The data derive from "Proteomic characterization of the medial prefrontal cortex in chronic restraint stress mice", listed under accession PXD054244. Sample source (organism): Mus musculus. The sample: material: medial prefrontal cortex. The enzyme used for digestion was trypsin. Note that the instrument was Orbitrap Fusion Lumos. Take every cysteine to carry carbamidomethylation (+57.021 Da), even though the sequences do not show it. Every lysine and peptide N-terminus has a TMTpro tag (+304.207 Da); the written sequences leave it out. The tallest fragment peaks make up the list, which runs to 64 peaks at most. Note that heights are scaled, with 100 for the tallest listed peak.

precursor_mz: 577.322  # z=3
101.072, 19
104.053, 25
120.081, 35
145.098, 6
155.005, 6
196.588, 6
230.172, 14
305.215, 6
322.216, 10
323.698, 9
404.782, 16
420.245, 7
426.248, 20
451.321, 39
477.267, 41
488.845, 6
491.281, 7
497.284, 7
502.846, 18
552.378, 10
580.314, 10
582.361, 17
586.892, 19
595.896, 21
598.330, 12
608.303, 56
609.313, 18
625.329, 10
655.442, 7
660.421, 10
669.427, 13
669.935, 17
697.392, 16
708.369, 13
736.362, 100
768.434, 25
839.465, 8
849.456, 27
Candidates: {"DGMQLLADMK": "99%"}
Monoisotopic mass: 1728.9400 Da; Intensity explained: 57%; Backbone bonds with an ion: 9 of 9; Protein: Pentatricopeptide repeat-containing protein 1, mitochondrial (Ptcd1, Q8C2E4); Organism: Mus musculus; Neutral mass: 1728.944 Da; Order taken from the database: none
Assignments: y(1) = 451.321 | y(2) = 582.361 | y(3) = 697.392 | y(4) = 768.434 | b(1) = 420.245 | b(2) = 477.267 | b(3) = 608.303 | b(4) = 736.362 | b(5) = 849.456 | a(3) = 580.314 | a(4) = 708.369 | imm(Q) = 101.072 | imm(M) = 104.053 | whole tag = 305.215